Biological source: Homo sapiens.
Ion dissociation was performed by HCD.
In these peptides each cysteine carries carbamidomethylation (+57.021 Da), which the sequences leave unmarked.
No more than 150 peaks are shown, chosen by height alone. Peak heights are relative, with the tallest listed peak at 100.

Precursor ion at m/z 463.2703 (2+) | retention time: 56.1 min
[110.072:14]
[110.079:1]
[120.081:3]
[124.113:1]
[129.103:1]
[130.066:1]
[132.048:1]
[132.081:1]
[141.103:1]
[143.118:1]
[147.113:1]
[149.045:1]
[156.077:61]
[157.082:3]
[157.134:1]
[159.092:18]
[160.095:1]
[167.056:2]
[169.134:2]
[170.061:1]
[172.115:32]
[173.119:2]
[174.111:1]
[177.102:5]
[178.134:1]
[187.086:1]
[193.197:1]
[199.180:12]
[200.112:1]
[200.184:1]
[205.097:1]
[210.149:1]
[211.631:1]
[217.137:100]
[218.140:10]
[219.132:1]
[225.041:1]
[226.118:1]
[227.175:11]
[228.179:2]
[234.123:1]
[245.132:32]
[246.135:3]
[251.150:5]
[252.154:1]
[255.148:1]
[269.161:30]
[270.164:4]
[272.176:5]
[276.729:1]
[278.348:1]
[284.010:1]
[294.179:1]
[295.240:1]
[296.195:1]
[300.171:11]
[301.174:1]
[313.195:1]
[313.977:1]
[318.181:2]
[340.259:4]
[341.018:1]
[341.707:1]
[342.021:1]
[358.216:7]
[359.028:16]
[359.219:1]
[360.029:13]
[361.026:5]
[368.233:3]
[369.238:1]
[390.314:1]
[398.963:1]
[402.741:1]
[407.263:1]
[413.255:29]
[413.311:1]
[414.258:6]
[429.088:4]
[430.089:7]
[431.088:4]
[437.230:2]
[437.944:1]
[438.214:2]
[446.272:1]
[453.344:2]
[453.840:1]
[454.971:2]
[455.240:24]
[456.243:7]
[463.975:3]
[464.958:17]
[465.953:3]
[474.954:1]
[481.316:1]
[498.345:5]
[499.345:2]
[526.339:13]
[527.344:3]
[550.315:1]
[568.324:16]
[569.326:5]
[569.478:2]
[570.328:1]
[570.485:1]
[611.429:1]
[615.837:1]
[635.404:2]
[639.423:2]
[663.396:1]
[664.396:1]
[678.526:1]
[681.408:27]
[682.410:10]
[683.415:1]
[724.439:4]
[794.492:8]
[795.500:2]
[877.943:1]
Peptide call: MLLIWLH
Posterior probability: 99%
Elemental formula: C46H72N10O8S; Mass error: +0.6 ppm; Backbone bonds with an ion: 6 of 6; Protein match: Ankyrin repeat and death domain-containing protein 1A (ANKDD1A, Q495B1); Protein's organism: Homo sapiens; Order not shown by the fragments: none
What each peak is:
  156.077 y1+
  269.161 y2+
  455.240 y3+
  568.324 y4+
  681.408 y5+
  794.492 y6+
  245.132 b2+
  358.216 b3+
  251.150 y2-H2O+
  437.230 y3-H2O+
  550.315 y4-H2O+
  217.137 a2+
  199.180 int(LL-CO)
  227.175 int(LL)
  272.176 int(IW-CO)
  300.171 int(IW)
  340.259 int(LLI)
  413.255 int(LIW)
  526.339 int(LLIW)
  110.072 H immonium
  159.092 W immonium
  157.082 y1+ 13C
  160.095 W immonium 13C
  200.184 int(LL-CO) 13C
  218.140 a2+ 13C
  228.179 int(LL) 13C
  246.135 b2+ 13C
  252.154 y2-H2O+ 13C
  270.164 y2+ 13C
  301.174 int(IW) 13C
  359.219 b3+ 13C
  414.258 int(LIW) 13C
  456.243 y3+ 13C
  527.344 int(LLIW) 13C
  569.326 y4+ 13C
  570.328 y4+ 13C2
  682.410 y5+ 13C
  683.415 y5+ 13C2
  795.500 y6+ 13C